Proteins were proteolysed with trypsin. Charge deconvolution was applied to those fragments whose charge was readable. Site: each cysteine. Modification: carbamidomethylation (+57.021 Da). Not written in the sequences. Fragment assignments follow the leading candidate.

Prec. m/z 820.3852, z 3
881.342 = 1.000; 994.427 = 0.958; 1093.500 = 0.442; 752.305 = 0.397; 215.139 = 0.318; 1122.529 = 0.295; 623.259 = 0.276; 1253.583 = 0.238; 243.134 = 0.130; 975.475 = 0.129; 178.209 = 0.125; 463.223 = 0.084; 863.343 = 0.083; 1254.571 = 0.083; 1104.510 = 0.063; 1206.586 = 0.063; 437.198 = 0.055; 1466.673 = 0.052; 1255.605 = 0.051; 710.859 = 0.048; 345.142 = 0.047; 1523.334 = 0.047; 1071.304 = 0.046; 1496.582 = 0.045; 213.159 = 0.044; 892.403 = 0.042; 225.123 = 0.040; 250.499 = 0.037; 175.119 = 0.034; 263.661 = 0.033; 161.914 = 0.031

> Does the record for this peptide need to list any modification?
Nope.

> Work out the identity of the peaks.
175.119,y1
213.159,int. LV
215.139,a2
225.123,b2-H2O
243.134,b2
463.223,y4
623.259,y5
752.305,y6
863.343,y7-H2O
881.342,y7
975.475,b9-H2O
994.427,y8
1093.500,y9
1104.510,b10-H2O
1122.529,b10
1206.586,y10
1253.583,b11
1466.673,y12

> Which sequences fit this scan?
{"ELTFGTSKEEMLVIEECSNSR": 0.99}